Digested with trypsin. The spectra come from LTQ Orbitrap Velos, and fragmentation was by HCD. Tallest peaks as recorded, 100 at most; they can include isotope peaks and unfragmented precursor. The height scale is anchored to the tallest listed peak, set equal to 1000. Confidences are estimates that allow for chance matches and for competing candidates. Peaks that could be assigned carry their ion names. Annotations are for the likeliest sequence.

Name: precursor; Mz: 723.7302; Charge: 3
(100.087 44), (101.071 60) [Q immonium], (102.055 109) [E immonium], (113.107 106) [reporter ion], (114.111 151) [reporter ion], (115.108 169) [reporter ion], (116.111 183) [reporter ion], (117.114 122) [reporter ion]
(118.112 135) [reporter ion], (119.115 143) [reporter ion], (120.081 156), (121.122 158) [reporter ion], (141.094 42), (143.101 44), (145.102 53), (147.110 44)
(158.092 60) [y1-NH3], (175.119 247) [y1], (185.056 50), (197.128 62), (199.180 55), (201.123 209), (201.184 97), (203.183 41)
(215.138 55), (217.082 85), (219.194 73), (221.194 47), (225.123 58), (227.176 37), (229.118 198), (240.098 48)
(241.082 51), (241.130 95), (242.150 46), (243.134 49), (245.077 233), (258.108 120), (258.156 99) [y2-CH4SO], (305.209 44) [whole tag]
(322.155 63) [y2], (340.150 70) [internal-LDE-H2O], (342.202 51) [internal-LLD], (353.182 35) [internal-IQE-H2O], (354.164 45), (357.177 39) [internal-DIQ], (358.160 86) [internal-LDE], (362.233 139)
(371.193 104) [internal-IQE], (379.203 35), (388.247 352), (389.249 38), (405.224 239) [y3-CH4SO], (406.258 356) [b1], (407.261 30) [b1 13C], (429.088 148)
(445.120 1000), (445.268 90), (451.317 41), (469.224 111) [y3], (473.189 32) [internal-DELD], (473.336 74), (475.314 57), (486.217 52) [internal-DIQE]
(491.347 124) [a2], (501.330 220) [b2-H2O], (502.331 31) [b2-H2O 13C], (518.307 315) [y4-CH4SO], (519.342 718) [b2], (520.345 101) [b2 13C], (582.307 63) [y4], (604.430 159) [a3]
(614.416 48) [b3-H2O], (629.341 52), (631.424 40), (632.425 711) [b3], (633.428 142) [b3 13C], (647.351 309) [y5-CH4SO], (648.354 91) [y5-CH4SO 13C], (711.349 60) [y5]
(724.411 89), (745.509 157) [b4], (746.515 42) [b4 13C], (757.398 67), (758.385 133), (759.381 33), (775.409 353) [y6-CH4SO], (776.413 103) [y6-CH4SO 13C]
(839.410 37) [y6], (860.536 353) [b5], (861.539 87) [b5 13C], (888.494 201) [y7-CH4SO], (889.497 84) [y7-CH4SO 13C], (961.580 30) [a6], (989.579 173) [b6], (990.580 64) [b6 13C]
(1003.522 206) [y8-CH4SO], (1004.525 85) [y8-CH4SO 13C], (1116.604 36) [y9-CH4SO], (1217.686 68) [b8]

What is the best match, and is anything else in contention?
[iTRAQ8plex]-TLLLDELDIQELFM[Oxidation]R (99%)

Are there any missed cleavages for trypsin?
No missed sites.

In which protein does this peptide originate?
Similar to erythroid differentiation-related factor 1 (Predicted), isoform CRA_a (Edrf1, A6HX20, Rattus norvegicus), residues 154 to 168.